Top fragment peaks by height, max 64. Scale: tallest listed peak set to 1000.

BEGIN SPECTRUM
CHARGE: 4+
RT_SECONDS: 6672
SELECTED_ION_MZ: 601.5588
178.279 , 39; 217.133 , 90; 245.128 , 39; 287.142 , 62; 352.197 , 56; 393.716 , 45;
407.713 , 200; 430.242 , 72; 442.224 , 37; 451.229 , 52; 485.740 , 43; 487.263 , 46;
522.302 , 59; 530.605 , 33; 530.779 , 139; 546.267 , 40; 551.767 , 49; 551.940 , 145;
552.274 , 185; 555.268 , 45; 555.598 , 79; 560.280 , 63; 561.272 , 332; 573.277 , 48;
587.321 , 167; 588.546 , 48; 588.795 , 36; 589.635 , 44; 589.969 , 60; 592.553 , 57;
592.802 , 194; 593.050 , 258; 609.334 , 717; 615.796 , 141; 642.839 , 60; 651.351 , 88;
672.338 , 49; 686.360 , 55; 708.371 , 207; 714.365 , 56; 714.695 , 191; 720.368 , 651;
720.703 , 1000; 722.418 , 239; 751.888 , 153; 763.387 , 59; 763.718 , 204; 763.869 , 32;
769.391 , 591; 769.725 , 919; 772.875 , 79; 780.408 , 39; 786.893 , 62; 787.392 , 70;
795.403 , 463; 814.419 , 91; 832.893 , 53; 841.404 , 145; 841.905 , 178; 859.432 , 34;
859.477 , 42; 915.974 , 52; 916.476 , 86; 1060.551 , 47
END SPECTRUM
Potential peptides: {"PFGRDLQSSNQLSNHISSLFR": 0.99}
Chemical formula: C104H163N33O33
Monoisotopic mass: 2402.2091 Da
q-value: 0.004
Residues whose order the peaks leave open: G3-D5, S18-R21
Ion assignments: {"a2": 217.13, "b2": 245.13, "b5^2": 287.14, "b7^2": 407.71, "y7^2": 430.24, "b8-H2O^2": 442.22, "b8^2": 451.23, "b9-H2O^2": 485.74, "y8^2": 487.26, "y4": 522.30, "y14^3": 530.61, "y9^2": 530.78, "b10^2": 551.77, "b5-H2O": 555.27, "b15^3": 561.27, "b5": 573.28, "y10^2": 587.32, "y5": 609.33, "b11^2": 615.80, "y11-NH3^2": 642.84, "y11^2": 651.35, "b12^2": 672.34, "b6": 686.36, "y12^2": 708.37, "y19^3": 720.37, "y19^3 isotope": 720.70, "y6": 722.42, "y13^2": 751.89, "b14-H2O^2": 763.87, "y20^3": 769.39, "y20^3 isotope": 769.73, "b14^2": 772.88, "y14-NH3^2": 786.89, "y14-NH3^2 isotope": 787.39, "y14^2": 795.40, "b7": 814.42, "b15-NH3^2": 832.89, "b15^2": 841.40, "b15^2 isotope": 841.91, "y15^2": 859.43, "y7": 859.48, "y16^2": 915.97, "y16^2 isotope": 916.48, "y9": 1060.55}

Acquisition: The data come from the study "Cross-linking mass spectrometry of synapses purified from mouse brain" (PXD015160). Biological source: Mus musculus. The peptides result from digestion with trypsin. The peptide ions were fragmented by CID; the mass spectrometer was LTQ Orbitrap.